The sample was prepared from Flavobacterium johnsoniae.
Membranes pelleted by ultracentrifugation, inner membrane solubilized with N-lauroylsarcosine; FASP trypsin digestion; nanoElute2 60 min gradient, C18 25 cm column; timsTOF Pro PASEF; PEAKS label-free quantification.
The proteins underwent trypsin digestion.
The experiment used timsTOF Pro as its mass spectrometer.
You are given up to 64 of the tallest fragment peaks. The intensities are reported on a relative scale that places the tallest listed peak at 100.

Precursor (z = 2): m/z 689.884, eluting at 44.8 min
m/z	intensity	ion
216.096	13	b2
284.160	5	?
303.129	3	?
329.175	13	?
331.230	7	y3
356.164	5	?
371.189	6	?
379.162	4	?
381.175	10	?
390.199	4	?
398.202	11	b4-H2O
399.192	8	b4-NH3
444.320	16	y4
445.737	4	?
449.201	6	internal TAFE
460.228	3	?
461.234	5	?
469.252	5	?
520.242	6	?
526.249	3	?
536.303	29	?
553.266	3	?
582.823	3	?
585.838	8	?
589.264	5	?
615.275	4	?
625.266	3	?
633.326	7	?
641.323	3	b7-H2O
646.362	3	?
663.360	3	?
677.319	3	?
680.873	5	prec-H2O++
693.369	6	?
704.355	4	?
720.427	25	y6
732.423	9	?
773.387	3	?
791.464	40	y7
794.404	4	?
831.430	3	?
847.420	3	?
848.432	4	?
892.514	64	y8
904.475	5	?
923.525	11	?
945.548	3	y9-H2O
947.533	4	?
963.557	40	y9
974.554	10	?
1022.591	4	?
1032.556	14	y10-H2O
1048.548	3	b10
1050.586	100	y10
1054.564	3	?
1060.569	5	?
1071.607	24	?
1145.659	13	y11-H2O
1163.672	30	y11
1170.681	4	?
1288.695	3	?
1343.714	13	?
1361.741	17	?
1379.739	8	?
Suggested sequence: TNISATAFEIALK (confidence 99%)
PTMs: none
Molecular formula: C62H103N15O20
Cleavages seen: 8 of 12
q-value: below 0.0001
Neutral mass: 1377.753 Da